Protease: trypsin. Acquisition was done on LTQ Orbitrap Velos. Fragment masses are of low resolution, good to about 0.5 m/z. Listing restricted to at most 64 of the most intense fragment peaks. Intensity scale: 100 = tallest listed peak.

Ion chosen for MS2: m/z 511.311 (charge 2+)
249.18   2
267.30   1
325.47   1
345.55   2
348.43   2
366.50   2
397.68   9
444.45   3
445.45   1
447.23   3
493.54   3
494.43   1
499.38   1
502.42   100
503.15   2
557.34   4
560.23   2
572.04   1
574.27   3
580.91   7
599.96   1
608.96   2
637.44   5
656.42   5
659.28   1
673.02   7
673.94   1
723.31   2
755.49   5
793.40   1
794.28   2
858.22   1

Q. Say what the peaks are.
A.
444.45 → y4
557.34 → y5
656.42 → y6
755.49 → y7
502.42 → prec-18^2+

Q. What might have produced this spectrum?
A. EHVVLVIGR, very strong, 99%

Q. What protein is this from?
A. PDZ domain-containing protein (BEMITA_LOCUS1943, A0A9P0EWS5), residues 173 to 181.

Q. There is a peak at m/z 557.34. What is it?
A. The peak at m/z 557.34 is assigned to y5, which represents the last 5 residues (LVIGR), charge 1+.

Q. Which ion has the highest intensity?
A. The peak at m/z 502.42 is assigned to prec-18^2+, which represents the whole peptide after loss of water.

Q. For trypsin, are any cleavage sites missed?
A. Zero missed sites.